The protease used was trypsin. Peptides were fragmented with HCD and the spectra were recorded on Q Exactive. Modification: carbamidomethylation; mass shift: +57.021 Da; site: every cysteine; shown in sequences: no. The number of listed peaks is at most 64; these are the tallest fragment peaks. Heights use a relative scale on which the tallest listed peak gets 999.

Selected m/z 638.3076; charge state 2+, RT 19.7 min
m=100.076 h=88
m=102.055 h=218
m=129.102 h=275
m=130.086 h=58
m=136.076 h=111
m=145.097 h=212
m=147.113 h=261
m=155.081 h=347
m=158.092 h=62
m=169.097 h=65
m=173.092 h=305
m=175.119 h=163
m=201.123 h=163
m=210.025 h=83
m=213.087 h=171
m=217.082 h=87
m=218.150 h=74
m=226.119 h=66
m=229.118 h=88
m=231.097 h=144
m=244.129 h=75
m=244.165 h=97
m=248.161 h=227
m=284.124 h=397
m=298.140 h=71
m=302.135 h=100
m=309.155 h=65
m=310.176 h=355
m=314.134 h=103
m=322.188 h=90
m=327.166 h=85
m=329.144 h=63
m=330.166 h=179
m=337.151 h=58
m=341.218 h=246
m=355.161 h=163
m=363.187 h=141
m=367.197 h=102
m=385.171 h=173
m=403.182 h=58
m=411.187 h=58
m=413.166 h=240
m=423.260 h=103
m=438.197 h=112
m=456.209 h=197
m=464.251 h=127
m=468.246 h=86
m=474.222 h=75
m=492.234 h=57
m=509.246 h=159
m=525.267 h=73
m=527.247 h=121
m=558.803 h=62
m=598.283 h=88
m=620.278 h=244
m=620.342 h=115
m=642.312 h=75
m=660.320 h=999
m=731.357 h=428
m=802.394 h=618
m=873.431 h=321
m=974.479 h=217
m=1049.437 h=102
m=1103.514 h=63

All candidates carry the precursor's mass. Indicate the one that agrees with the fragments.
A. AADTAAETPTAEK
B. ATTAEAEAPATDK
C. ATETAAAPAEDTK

Pick C, ATETAAAPAEDTK. A count of matched b and y ions gives 1 for A, 7 for B and 14 for C.

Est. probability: 99%
Matched peaks:
  102.055 immonium E
  129.102 y1-H2O
  130.086 y1-NH3
  145.097 a2
  147.113 y1
  155.081 b2-H2O
  169.097 internal AP
  173.092 b2
  213.087 internal TE-H2O
  217.082 internal DT
  226.119 internal TAA-H2O
  231.097 internal TE
  244.129 internal TAA
  248.161 y2
  284.124 b3-H2O
  298.140 internal PAE
  302.135 b3
  363.187 y3
  385.171 b4-H2O
  403.182 b4
  413.166 internal PAED
  456.209 b5-H2O
  474.222 b5
  492.234 y4
  527.247 b6-H2O
  598.283 b7-H2O
  642.312 y6-H2O
  660.320 y6
  731.357 y7
  802.394 y8
  873.431 y9
  974.479 y10
  1103.514 y11